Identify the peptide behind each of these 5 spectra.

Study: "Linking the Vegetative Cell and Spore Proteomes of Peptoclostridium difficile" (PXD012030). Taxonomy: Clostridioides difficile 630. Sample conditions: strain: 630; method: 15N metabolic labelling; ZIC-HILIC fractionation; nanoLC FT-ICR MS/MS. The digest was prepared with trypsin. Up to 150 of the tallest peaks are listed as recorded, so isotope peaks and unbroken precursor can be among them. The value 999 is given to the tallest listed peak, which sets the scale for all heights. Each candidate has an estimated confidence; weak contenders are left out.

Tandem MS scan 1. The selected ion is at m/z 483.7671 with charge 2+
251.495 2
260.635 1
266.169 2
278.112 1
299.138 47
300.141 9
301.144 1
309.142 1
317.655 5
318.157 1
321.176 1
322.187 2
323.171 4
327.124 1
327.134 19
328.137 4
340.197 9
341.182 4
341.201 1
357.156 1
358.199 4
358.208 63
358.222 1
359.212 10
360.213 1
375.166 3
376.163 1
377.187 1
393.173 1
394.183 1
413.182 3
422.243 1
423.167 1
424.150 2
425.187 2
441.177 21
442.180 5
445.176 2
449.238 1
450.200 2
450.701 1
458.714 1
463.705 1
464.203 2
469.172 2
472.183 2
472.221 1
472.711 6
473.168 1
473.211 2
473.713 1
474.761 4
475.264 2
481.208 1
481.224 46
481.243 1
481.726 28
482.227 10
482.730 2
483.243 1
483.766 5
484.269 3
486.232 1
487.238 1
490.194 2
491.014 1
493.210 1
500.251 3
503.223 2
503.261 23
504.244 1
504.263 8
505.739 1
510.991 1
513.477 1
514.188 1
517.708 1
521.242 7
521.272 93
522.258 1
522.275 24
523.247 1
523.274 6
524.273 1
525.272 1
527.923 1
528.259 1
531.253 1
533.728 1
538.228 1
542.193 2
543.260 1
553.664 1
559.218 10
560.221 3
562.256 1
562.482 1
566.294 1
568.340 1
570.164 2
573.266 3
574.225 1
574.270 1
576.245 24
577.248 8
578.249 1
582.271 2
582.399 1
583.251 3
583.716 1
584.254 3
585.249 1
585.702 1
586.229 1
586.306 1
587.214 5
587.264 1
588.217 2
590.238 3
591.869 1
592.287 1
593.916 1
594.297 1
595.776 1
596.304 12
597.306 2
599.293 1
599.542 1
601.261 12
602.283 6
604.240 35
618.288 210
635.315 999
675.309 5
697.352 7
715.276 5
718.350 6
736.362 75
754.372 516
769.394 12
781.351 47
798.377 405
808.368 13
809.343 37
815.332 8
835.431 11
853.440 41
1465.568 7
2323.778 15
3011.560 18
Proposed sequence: IVGTFQSSK
Estimated probability: 0.90
Identified fragments: {"321.176": "y3", "449.238": "y4", "596.304": "y5", "697.352": "y6", "754.372": "y7", "853.440": "y8", "736.362": "y7-H2O", "835.431": "y8-H2O", "474.761": "precursor-H2O++", "483.766": "precursor++", "450.200": "int. FQSS", "475.264": "precursor-H2O++ isotope", "484.269": "precursor++ isotope", "597.306": "y5 isotope"}

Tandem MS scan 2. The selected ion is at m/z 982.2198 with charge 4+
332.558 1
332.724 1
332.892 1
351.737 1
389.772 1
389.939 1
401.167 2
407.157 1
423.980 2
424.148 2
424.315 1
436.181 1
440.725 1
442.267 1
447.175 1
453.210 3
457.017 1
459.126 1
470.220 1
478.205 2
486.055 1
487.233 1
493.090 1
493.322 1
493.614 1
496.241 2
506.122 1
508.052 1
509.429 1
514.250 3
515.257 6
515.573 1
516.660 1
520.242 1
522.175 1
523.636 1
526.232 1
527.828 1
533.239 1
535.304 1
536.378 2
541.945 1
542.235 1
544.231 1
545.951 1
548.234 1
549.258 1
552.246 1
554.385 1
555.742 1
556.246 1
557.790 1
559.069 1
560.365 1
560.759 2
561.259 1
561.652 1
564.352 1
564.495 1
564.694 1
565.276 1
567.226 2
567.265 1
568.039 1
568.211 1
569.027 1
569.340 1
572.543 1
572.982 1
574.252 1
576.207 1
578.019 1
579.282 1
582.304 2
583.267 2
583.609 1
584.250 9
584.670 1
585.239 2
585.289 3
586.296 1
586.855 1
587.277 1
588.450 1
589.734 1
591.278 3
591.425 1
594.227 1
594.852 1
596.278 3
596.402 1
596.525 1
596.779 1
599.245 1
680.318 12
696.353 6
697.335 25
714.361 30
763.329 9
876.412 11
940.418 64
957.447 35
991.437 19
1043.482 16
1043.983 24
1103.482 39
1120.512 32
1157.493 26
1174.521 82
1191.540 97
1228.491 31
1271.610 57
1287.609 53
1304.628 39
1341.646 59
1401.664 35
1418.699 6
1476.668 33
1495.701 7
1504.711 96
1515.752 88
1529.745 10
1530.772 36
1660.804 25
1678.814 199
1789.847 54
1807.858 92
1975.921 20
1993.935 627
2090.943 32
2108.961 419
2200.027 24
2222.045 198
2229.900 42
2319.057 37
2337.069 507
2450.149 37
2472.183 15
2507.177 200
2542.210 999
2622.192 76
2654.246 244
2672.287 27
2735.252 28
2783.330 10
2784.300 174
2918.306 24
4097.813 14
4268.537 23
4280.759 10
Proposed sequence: QVNQMINEYALDGIDIDWEYPGSSASGITSRPQDR
Estimated probability: 0.90
Identified fragments: {"515.257": "y4", "1418.699": "y14", "1515.752": "y15", "1678.814": "y16", "1807.858": "y17", "1993.935": "y18", "2108.961": "y19", "2222.045": "y20", "2337.069": "y21", "2450.149": "y22", "2507.177": "y23", "2622.192": "y24", "714.361": "b6", "957.447": "b8", "1120.512": "b9", "1191.540": "b10", "1304.628": "b11", "1476.668": "b13", "1660.804": "y16-H2O", "1789.847": "y17-H2O", "1975.921": "y18-H2O", "2090.943": "y19-H2O", "2319.057": "y21-H2O", "453.210": "b4-NH3", "583.267": "b5-H2O", "584.250": "b5-NH3", "696.353": "b6-H2O", "697.335": "b6-NH3", "940.418": "b8-NH3", "1103.482": "b9-NH3", "1174.521": "b10-NH3", "1287.609": "b11-NH3", "401.167": "int. DGID", "407.157": "int. NEY", "487.233": "int. NQMI", "520.242": "int. INEY"}

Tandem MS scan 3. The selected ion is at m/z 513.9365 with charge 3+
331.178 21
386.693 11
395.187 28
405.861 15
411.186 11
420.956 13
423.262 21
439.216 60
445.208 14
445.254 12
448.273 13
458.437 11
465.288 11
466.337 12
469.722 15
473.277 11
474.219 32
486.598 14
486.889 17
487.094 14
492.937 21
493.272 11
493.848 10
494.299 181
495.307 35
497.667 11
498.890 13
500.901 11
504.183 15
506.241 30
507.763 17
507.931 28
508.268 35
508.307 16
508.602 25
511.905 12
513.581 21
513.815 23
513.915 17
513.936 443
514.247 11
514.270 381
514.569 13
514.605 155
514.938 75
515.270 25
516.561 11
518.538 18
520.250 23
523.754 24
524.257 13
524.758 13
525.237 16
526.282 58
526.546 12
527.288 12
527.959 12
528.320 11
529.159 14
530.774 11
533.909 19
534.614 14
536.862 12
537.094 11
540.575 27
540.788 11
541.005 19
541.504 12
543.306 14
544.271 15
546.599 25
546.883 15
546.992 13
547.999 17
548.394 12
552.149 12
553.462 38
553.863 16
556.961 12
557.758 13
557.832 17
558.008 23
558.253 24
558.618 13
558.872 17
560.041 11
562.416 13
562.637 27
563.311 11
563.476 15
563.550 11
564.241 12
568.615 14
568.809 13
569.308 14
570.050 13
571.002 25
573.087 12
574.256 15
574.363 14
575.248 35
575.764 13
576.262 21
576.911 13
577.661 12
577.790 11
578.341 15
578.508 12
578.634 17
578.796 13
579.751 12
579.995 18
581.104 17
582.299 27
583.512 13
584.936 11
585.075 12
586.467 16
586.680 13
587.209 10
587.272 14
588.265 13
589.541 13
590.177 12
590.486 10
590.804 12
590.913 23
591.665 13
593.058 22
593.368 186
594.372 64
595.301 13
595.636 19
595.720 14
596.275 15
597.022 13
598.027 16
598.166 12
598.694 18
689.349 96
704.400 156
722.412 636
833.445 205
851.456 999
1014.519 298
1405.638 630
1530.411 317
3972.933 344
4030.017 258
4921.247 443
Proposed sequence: M[+15.9949]KHLYEEVAYLK
Estimated probability: 0.98
Identified fragments: {"423.262": "y3", "494.299": "y4", "593.368": "y5", "722.412": "y6", "851.456": "y7", "1014.519": "y8", "507.763": "y8++", "526.282": "b4", "689.349": "b5", "474.219": "b7++", "523.754": "b8++", "704.400": "y6-H2O", "833.445": "y7-H2O", "395.187": "b3-H2O", "507.931": "precursor-H2O+++", "513.936": "precursor+++", "508.268": "precursor-H2O+++ isotope", "508.602": "precursor-H2O+++ 2nd isotope", "514.270": "precursor+++ isotope", "514.605": "precursor+++ 2nd isotope", "514.938": "precursor+++ 3rd isotope", "524.257": "b8++ isotope", "524.758": "b8++ 2nd isotope", "527.288": "b4 isotope", "594.372": "y5 isotope"}

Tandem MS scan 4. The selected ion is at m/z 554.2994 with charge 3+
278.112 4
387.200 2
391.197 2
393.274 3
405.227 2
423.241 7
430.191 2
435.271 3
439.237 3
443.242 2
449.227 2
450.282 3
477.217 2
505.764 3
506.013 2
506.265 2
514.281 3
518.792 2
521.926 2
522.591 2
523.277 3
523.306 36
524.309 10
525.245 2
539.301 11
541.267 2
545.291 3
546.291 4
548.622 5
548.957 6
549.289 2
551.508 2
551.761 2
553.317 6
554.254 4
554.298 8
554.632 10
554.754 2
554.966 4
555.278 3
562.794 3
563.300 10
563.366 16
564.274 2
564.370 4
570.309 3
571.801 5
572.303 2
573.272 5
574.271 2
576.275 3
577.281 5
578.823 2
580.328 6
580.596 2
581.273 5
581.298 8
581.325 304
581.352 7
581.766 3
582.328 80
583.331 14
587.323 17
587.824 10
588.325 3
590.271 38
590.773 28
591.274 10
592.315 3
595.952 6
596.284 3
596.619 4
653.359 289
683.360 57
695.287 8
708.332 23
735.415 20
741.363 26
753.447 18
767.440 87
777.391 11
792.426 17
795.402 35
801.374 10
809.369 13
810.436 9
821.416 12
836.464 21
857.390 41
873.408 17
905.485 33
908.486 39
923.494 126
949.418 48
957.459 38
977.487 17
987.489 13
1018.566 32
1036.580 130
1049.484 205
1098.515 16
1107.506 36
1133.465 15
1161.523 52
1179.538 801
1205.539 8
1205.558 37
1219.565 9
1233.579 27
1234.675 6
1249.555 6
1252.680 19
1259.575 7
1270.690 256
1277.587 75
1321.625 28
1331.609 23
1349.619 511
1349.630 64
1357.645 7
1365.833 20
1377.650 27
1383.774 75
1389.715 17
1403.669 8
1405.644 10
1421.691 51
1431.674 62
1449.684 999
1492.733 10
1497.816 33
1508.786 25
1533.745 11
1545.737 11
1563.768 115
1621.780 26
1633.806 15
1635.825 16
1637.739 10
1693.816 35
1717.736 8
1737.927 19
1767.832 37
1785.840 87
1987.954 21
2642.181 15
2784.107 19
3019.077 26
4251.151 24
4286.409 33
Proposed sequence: YNIPHISTGDIFRK
Estimated probability: 0.90
Identified fragments: {"450.282": "y3", "563.366": "y4", "735.415": "y6", "836.464": "y7", "923.494": "y8", "1036.580": "y9", "518.792": "y9++", "587.323": "y10++", "1270.690": "y11", "1383.774": "y12", "1497.816": "y13", "278.112": "b2", "391.197": "b3", "1098.515": "b10", "905.485": "y8-H2O", "1018.566": "y9-H2O", "1252.680": "y11-H2O", "548.622": "precursor-NH3+++", "554.298": "precursor+++", "548.957": "precursor-NH3+++ isotope", "549.289": "precursor-NH3+++ 2nd isotope", "554.632": "precursor+++ isotope", "554.966": "precursor+++ 2nd isotope", "564.370": "y4 isotope", "587.824": "y10++ isotope", "588.325": "y10++ 2nd isotope"}

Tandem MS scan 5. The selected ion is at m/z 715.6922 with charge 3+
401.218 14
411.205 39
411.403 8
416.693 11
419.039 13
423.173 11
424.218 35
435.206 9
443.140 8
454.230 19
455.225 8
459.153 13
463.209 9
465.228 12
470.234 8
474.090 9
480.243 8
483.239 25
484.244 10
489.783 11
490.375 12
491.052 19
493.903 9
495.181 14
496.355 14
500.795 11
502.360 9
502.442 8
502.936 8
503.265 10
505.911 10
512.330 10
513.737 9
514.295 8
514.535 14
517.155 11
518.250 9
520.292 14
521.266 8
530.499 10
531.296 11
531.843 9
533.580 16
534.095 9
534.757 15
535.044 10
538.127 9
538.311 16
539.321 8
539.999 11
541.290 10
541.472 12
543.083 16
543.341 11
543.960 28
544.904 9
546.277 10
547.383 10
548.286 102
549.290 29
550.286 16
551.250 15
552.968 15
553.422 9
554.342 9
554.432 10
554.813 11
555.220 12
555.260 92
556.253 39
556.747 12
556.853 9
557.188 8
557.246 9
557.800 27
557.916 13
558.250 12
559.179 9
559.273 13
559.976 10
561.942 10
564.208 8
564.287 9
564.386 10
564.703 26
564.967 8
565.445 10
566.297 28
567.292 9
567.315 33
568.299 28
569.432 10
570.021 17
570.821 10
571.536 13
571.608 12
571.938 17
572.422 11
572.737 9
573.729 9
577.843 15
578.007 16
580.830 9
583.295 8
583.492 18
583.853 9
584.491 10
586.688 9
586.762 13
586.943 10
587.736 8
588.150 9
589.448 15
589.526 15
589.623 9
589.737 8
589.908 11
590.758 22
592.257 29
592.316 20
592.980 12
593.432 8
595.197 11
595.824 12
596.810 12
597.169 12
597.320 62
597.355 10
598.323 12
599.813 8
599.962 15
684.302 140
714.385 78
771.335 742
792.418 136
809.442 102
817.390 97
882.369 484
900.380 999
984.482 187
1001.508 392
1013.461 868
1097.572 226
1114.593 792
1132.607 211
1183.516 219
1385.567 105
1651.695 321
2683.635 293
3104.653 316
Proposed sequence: FGTIFPELNLLESEMYNK
Estimated probability: 0.90
Identified fragments: {"424.218": "y3", "555.260": "y4", "684.302": "y5", "771.335": "y6", "900.380": "y7", "1013.461": "y8", "566.297": "b5", "1132.607": "b10", "882.369": "y7-H2O", "401.218": "b4-H2O", "548.286": "b5-H2O", "1001.508": "b9-H2O", "1114.593": "b10-H2O", "454.230": "int. PELN", "567.315": "int. PELNL", "549.290": "b5-H2O isotope"}